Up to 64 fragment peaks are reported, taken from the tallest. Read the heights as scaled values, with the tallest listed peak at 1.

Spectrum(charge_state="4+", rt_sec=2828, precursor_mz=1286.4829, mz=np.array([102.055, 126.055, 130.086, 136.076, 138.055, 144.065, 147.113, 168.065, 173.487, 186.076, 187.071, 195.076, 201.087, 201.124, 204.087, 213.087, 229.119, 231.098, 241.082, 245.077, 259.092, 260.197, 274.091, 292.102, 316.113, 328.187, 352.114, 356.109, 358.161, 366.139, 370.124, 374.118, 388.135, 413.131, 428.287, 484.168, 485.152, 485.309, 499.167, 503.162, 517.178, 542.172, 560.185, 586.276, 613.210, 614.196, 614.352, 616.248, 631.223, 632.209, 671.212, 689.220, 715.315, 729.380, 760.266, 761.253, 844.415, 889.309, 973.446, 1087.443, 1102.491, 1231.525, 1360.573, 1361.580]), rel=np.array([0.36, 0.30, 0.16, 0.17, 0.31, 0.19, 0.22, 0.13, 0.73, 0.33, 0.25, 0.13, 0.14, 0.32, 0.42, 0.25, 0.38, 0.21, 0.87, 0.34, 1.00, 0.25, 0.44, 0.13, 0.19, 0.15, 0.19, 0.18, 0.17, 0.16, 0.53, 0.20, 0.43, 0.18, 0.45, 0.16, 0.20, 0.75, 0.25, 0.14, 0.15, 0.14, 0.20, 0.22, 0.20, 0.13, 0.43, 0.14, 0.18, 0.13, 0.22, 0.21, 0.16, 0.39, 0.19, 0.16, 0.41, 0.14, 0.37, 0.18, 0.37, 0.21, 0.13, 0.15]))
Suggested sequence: unknown

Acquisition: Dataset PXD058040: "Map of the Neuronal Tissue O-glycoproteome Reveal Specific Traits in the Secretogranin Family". The sample was sourced from Homo sapiens. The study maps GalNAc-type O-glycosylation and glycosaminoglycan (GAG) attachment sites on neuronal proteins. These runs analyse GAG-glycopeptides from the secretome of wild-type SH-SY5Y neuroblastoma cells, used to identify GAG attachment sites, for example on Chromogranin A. The sample: strain: SH-SY5Y; material: conditioned culture medium (secretome); genotype: wild type; medium: serum-free RPMI. Digest: trypsin. Instrument used: Orbitrap Fusion. Fragmentation used: HCD.